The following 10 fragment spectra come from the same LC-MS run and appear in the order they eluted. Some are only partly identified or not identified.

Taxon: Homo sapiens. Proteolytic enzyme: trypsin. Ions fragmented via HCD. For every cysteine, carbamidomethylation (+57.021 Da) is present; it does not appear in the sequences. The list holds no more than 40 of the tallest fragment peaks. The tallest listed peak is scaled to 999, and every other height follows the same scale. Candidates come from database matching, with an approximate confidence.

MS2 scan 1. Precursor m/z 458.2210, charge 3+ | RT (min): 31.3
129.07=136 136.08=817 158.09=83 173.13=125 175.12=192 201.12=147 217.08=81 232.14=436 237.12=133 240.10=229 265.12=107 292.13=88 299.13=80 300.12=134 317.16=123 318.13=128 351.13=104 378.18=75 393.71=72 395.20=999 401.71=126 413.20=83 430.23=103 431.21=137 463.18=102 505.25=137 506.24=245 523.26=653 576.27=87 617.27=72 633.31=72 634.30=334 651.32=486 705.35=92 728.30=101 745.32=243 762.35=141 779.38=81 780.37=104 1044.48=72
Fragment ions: 175.12 (y1 +R), 232.14 (y2 +G), 395.20 (y3 +Y), 523.26 (y4 +Q), 651.32 (y5 +Q), 779.38 (y6 +Q), 201.12 (b2 +IS), 431.21 (b4 +Q[Deamidated]T), 158.09 (y1-17), 378.18 (y3-17), 505.25 (y4-18), 506.24 (y4-17), 634.30 (y5-17), 762.35 (y6-17), 413.20 (b4-18), 576.27 (b5-18), 173.13 (a2), 217.08 (int(SQ[Deamidated])), 237.12 (int(TY-28)), 265.12 (int(TY)), 292.13 (int(YQ)), 300.12 (int(SQ[Deamidated]T-18)), 318.13 (int(SQ[Deamidated]T)), 136.08 (imm(Y))
Peptide: ISQ[Deamidated]TYQQQYGR
Certainty: 0.95
Backbone bonds with an ion: 8 of 10 | Precursor neutral mass: 1371.641 Da

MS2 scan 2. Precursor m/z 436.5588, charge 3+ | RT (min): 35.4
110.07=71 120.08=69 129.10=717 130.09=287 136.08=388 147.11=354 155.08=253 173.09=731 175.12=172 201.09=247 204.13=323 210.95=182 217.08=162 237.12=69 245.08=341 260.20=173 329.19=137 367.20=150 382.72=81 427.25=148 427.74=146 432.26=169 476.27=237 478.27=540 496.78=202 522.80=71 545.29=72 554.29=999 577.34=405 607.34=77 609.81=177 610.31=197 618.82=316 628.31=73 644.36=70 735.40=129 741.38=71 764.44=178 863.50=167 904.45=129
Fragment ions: 147.11 (y1 +K), 260.20 (y2 +L), 478.27 (y4 +SM), 577.34 (y5 +V), 735.40 (y7 +SA), 129.10 (y1-18), 130.09 (y1-17), 609.81 (y11-17^2), 610.31 (y11-17^2 13C)
Peptide: AKDEQSAVSMLK at M+1
Certainty: 0.80
Other candidates: AKDEQ[Deamidated]SAVSMLK (prob. 0.10)
Precursor neutral mass: 1306.655 Da (M+1 peak)

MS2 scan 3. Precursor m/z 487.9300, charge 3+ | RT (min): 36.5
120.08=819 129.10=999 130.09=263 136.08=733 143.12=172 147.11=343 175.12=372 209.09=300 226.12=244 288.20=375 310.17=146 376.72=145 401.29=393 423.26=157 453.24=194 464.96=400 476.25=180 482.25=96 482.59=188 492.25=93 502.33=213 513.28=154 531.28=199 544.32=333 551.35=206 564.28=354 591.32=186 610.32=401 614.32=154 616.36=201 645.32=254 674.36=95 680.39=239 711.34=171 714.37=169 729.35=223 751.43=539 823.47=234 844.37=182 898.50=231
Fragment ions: 147.11 (y1 +K), 310.17 (y2 +Y), 423.26 (y3 +L), 551.35 (y4 +K), 680.39 (y5 +E), 751.43 (y6 +A), 898.50 (y7 +F), 531.28 (y8^2 +Y), 610.32 (y10^2 +SA), 674.36 (y11^2 +K), 564.28 (b5), 711.34 (b6 +F), 129.10 (y1-18), 130.09 (y1-17), 226.12 (b2-17), 482.25 (precursor-17^3), 476.25 (int(FAEK)), 120.08 (imm(F)), 136.08 (imm(Y))
Peptide: NKSAYFAEKLYK
Certainty: 0.99
Backbone bonds with an ion: 10 of 11 | Precursor neutral mass: 1460.768 Da

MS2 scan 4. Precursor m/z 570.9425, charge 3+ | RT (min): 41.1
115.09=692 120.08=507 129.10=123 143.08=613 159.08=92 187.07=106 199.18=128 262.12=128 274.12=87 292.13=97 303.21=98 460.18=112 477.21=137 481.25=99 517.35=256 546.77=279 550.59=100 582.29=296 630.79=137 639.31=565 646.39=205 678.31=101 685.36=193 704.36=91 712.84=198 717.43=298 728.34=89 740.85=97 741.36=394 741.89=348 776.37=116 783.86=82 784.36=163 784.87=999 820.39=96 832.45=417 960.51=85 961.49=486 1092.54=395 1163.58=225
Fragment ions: 303.21 (y2 +RK), 517.35 (y4 +TL), 646.39 (y5 +Q[Deamidated]), 717.43 (y6 +A), 832.45 (y7 +D), 961.49 (y8 +E), 481.25 (y8^2), 1092.54 (y9 +M), 546.77 (y9^2), 1163.58 (y10 +A), 582.29 (y10^2), 639.31 (y11^2 +N), 712.84 (y12^2 +F), 741.36 (y13^2 +G), 784.87 (y14^2 +S), 820.39 (y15^2 +A), 143.08 (b2 +AA), 129.10 (y1-18), 630.79 (y11-17^2), 776.37 (y14-17^2), 115.09 (a2), 159.08 (int(AS)), 187.07 (int(DA)), 262.12 (int(FN)), 274.12 (int(SGF-18)), 292.13 (int(SGF)), 120.08 (imm(F))
Peptide: AASGFNAMEDAQ[Deamidated]TLRK
Certainty: 0.99
Backbone bonds with an ion: 13 of 15 | Precursor neutral mass: 1709.806 Da

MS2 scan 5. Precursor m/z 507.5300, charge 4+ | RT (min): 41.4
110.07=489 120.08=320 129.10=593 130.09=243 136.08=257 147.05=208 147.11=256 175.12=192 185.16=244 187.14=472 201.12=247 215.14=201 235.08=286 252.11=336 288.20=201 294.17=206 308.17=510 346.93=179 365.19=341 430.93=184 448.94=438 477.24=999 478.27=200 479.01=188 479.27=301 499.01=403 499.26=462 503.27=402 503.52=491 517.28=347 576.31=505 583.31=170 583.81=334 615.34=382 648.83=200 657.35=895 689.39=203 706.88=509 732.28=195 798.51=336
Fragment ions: 147.11 (y1 +K), 583.81 (y9^2), 657.35 (y10^2 +F), 706.88 (y11^2 +V), 517.28 (y12^3 +H), 479.01 (y15^4 +HLL), 252.11 (b2 +NH), 365.19 (b3 +L), 478.27 (b4 +L), 615.34 (b5 +H), 308.17 (b5^2), 129.10 (y1-18), 130.09 (y1-17), 648.83 (y10-17^2), 235.08 (b2-17), 503.27 (precursor-17^4), 201.12 (int(IS)), 110.07 (imm(H)), 120.08 (imm(F)), 136.08 (imm(Y)), 479.27 (y15^4 13C), 503.52 (precursor-17^4 13C)
Peptide: NHLLHVFDEYKRISQK
Certainty: 0.90
Backbone bonds with an ion: 8 of 15 | Precursor neutral mass: 2026.091 Da

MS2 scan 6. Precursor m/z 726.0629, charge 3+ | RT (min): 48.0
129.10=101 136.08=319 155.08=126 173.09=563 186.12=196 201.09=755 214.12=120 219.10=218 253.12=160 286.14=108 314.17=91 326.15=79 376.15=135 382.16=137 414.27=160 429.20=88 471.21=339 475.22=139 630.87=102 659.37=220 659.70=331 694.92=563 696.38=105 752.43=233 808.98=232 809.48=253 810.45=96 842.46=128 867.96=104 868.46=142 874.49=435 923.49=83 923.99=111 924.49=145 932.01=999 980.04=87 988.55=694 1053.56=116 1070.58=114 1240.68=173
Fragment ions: 694.92 (y11^2), 752.43 (y12^2 +D), 808.98 (y13^2 +L), 874.49 (y14^2 +M), 932.01 (y15^2 +D), 988.55 (y16^2 +I), 659.37 (y16^3), 201.09 (b2 +AE), 314.17 (b3 +I), 429.20 (b4 +D), 129.10 (y1-18), 186.12 (y2-18), 923.49 (y15-17^2), 980.04 (y16-17^2), 173.09 (a2), 136.08 (imm(Y)), 659.70 (y16^3 13C), 809.48 (y13^2 13C), 923.99 (y15-17^2 13C), 924.49 (y15-17^2 13C2)
Peptide: AEIDMLDIRAHFKRLYGK
Certainty: 0.90
Backbone bonds with an ion: 6 of 17 | Precursor neutral mass: 2175.167 Da

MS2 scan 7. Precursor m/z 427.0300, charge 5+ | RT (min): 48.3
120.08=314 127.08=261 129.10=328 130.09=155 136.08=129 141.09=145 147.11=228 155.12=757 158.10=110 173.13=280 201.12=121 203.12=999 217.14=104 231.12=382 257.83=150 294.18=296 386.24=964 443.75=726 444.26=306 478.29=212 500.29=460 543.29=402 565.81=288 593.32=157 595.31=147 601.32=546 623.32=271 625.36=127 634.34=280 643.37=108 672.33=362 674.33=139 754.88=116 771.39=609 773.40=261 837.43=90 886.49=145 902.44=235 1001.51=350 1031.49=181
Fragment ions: 147.11 (y1 +K), 294.18 (y2 +F), 386.24 (y6^2), 257.83 (y6^3), 500.29 (y8^2 +LD), 565.81 (y9^2 +M), 601.32 (y15^3), 634.34 (y16^3 +V), 231.12 (b2 +VM), 773.40 (b7), 886.49 (b8 +I), 443.75 (b8^2), 1001.51 (b9 +D), 623.32 (b11^2 +ML), 129.10 (y1-18), 130.09 (y1-17), 771.39 (y13-17^2), 203.12 (a2), 478.29 (int(IRAH)), 120.08 (imm(F))
Peptide: VMVSRAEIDMLDIRAHFK
Certainty: 0.99
Backbone bonds with an ion: 10 of 17 | Precursor neutral mass: 2130.114 Da

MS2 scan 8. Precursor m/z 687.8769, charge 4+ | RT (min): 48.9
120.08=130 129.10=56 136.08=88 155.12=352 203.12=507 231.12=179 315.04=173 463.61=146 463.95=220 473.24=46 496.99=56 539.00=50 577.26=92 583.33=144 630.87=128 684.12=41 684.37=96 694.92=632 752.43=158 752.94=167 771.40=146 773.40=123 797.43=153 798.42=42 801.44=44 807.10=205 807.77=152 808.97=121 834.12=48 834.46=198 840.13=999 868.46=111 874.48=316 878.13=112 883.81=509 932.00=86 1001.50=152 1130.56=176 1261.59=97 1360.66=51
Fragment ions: 694.92 (y11^2), 463.61 (y11^3), 752.43 (y12^2 +D), 808.97 (y13^2 +L), 874.48 (y14^2 +M), 583.33 (y14^3), 932.00 (y15^2 +D), 807.10 (y20^3), 840.13 (y21^3 +V), 883.81 (y22^3 +M), 231.12 (b2 +VM), 773.40 (b7), 1001.50 (b9 +ID), 1360.66 (b12 +MLD), 129.10 (y1-18), 868.46 (b8-18), 203.12 (a2), 473.24 (int(IDML)), 120.08 (imm(F)), 136.08 (imm(Y)), 463.95 (y11^3 13C)
Peptide: VMVSRAEIDMLDIRAHFKRLYGK
Certainty: 0.90
Backbone bonds with an ion: 9 of 22 | Precursor neutral mass: 2747.478 Da

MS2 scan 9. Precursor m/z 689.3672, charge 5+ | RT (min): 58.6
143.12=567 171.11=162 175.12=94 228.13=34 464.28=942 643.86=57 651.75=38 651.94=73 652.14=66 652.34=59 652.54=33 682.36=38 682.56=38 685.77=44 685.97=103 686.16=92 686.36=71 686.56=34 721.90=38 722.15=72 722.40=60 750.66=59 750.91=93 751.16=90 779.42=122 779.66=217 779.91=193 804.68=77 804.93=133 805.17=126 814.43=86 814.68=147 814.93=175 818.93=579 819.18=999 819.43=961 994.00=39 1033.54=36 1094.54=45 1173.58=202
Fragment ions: 175.12 (y1 +R), 464.28 (y7^2), 643.86 (y10^2 +MLD), 171.11 (b2 +GL), 228.13 (b3 +G), 143.12 (a2), 685.77 (precursor-18^5), 685.97 (precursor-17^5), 686.16 (precursor-17^5 13C), 686.36 (precursor-17^5 13C2), 686.56 (precursor-17^5 13C3)
Peptide: GLGTDDNTLIRVMVSRAEIDMLDIRAHFKR
Certainty: 0.60
Precursor neutral mass: 3441.800 Da

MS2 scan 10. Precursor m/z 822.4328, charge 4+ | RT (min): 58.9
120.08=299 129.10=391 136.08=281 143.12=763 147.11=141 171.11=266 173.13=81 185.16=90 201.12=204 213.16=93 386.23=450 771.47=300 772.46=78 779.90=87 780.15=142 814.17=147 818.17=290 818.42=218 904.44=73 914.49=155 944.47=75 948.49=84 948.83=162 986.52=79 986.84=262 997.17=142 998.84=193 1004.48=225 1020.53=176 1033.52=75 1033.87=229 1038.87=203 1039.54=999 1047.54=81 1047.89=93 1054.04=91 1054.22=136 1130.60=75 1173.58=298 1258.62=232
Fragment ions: 147.11 (y1 +K), 771.47 (y6), 386.23 (y6^2), 1130.60 (y9 +MLD), 779.90 (y13^2), 948.49 (y24^3), 986.84 (y25^3 +D), 1020.53 (y26^3 +T), 1039.54 (y27^3 +G), 171.11 (b2 +GL), 1258.62 (b23^2), 1047.54 (b28^3), 129.10 (y1-18), 143.12 (a2), 818.17 (precursor-17^4), 120.08 (imm(F)), 818.42 (precursor-17^4 13C), 948.83 (y24^3 13C)
Peptide: GLGTDDNTLIRVMVSRAEIDMLDIRAHFK
Certainty: 0.90
Backbone bonds with an ion: 8 of 28 | Precursor neutral mass: 3285.702 Da